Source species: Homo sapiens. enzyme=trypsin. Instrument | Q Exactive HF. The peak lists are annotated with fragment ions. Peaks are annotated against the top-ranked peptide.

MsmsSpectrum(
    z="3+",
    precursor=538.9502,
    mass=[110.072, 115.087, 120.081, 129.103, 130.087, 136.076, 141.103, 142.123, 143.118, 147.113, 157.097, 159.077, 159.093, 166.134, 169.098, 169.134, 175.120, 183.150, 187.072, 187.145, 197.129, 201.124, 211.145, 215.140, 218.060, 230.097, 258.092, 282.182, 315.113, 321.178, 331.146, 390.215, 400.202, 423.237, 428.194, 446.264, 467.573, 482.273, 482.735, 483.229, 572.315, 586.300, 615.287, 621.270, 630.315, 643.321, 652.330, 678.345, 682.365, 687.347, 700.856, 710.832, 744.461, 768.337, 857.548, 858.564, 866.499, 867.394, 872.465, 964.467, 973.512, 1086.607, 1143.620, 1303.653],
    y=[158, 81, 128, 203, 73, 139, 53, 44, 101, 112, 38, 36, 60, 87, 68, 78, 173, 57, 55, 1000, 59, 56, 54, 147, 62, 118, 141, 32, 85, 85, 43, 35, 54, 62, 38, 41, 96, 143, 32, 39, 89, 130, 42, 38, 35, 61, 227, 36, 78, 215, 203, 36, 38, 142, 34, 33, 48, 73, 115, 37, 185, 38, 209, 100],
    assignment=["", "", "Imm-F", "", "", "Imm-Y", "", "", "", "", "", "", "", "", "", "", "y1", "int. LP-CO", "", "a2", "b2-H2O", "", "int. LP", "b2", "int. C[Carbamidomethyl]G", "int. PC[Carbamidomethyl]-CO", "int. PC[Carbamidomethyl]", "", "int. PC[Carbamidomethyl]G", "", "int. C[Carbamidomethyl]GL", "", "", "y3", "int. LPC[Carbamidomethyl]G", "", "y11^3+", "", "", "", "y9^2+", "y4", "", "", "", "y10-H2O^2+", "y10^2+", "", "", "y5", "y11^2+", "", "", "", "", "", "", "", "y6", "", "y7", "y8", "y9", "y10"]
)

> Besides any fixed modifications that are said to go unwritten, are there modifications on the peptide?
Yes, this peptide carries carbamidomethylation on C4 and carbamidomethylation on K8.

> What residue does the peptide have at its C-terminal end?
R = arginine.

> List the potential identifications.
TLPC[Carbamidomethyl]GLTK[Carbamidomethyl]TYTFR, probability 90%